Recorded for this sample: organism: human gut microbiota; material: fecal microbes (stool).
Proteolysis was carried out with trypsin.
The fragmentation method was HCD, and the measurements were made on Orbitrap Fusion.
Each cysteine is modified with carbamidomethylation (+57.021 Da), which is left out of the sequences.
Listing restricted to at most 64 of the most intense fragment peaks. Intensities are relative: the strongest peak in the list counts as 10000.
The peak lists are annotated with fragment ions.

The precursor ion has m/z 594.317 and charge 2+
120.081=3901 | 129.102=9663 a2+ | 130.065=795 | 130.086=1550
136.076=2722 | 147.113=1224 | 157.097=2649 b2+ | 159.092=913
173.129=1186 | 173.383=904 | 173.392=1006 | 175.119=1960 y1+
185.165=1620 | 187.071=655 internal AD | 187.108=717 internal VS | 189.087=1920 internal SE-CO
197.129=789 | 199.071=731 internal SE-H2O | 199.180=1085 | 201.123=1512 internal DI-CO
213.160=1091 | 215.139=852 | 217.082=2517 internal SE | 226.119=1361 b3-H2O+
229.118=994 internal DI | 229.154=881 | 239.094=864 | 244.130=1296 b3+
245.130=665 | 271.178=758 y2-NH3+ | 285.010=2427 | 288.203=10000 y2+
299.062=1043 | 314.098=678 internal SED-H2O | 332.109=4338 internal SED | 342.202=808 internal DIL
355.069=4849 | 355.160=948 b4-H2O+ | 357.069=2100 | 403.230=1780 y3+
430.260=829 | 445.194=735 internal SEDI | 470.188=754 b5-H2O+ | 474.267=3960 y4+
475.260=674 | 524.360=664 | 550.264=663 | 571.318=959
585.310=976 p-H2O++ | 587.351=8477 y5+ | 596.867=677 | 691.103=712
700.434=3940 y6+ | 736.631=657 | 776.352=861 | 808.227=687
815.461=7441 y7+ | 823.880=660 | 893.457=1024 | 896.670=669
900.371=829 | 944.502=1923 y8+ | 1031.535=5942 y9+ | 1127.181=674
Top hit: GVSEDILADLR, 99%
Mods: none
Molecular formula: C50H86N14O19
Monoisotopic mass: 1186.6194 Da
Intensity explained: 65%
Measured neutral mass: 1186.619 Da